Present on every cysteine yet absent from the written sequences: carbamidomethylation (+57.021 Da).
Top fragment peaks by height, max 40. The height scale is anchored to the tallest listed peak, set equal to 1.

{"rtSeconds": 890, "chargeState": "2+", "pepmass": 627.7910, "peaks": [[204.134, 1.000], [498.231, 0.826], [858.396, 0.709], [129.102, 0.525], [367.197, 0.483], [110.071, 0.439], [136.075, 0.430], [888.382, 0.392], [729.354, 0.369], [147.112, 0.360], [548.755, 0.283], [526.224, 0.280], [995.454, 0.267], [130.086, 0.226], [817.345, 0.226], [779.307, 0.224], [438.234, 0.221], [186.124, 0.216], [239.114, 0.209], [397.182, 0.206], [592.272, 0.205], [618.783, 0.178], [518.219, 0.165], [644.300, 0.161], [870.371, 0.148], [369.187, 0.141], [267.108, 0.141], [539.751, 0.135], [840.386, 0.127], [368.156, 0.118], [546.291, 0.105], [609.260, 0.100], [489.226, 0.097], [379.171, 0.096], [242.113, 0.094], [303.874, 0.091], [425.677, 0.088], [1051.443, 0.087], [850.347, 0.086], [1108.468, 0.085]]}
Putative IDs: {"ASTHETW(+3.99)AYGK": 0.90}
Calculated monoisotopic mass: 1253.5677 Da
Share of listed intensity explained: 91%
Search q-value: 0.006
Species: Homo sapiens
Observed mass: 1253.567 Da
Peak assignments:
| m/z | ion |
|---|---|
| 204.134 | y2 |
| 498.231 | y8^2 |
| 858.396 | y7 |
| 129.102 | y1-H2O |
| 367.197 | y3 |
| 110.071 | Imm-H |
| 136.075 | Imm-Y |
| 888.382 | b8 |
| 729.354 | y6 |
| 147.112 | y1 |
| 548.755 | y9^2 |
| 526.224 | b5 |
| 995.454 | y8 |
| 130.086 | y1-NH3 |
| 817.345 | b7 |
| 438.234 | y4 |
| 186.124 | y2-H2O |
| 239.114 | internal-TH |
| 397.182 | b4 |
| 592.272 | y10^2 |
| 618.783 | parent-H2O^2 |
| 870.371 | b8-H2O |
| 369.187 | a4 |
| 267.108 | internal-HE |
| 539.751 | y9-H2O^2 |
| 840.386 | y7-H2O |
| 368.156 | internal-THE |
| 609.260 | b6-H2O |
| 489.226 | y8-H2O^2 |
| 379.171 | b4-H2O |
| 242.113 | b3-H2O |
| 1051.443 | b9 |
| 1108.468 | b10 |

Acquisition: The biological material was derived from Homo sapiens. The digestion used trypsin. Which instrument and fragmentation? Q Exactive and HCD.